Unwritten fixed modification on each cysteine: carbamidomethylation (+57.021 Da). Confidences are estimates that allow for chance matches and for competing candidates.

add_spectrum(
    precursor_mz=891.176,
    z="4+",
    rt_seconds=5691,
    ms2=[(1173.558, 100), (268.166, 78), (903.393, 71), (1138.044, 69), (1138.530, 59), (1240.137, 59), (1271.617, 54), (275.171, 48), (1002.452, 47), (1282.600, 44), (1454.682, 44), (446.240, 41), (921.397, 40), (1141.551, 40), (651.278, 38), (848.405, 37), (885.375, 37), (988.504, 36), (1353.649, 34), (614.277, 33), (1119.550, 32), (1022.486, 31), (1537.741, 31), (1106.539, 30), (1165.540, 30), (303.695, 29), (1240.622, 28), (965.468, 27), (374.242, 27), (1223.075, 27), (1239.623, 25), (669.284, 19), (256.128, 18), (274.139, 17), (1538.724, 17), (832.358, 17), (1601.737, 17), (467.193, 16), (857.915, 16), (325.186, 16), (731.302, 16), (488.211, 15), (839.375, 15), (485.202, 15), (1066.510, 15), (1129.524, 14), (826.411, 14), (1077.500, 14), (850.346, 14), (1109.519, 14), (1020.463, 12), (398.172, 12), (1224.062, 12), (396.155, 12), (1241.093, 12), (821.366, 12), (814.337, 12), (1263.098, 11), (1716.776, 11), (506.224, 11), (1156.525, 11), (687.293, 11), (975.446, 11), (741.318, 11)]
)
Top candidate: TATYSYYAVPVAGSSDTLLM[Oxidation]TAYMTNRNEVAGK
Certainty: 99%
Also possible: none
Mods: oxidation on M20
Molecular formula: C155H241N39O53S2
Theoretical neutral mass: 3560.6803 Da
Explained intensity: 63%
Backbone bonds with an ion: 19 of 32
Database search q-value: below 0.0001
Protein match: Levansucrase (ftf, P11701)
Protein's organism: Streptococcus mutans
Residues whose order the peaks leave open: T1-T3, Y4-Y6, D16-L18, T25-E29, A31-K33
Peak assignments:
- b3-H2O, 256.128
- internal AVP, 268.166
- b3, 274.139
- y3, 275.171
- internal PVAG, 325.186
- y4, 374.242
- internal YMT, 396.155
- internal YYA, 398.172
- internal TAYM, 467.193
- internal SYYA, 485.202
- b5-H2O, 506.224
- b6-H2O, 669.284
- b6, 687.293
- b7-H2O, 832.358
- b7, 850.346
- y15++, 857.915
- b8-H2O, 903.393
- b8, 921.397
- y9, 988.504
- b9-H2O, 1002.452
- b9, 1020.463
- y18++, 1022.486
- y20++, 1109.519
- y10, 1119.550
- y21-NH3++, 1129.524
- y21++, 1138.044
- y22-CH4SO++, 1141.551
- y22++, 1173.558
- y23++, 1223.075
- y24-NH3++, 1263.098
- y24++, 1271.617
- y11, 1282.600
- y12, 1353.649
- y13, 1454.682
- y14-CH4SO, 1537.741
- y14, 1601.737
- b17-H2O, 1716.776

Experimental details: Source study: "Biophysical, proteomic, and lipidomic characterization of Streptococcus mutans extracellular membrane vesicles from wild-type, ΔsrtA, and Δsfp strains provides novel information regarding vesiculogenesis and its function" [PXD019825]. Derived from Streptococcus mutans serotype C. Recorded for this sample: material: cytoplasmic membrane; medium: Terleckyj defined medium; genotype: srtA deletion. Protein digestion was performed with trypsin. The mass spectrometer used for acquisition was Q Exactive HF.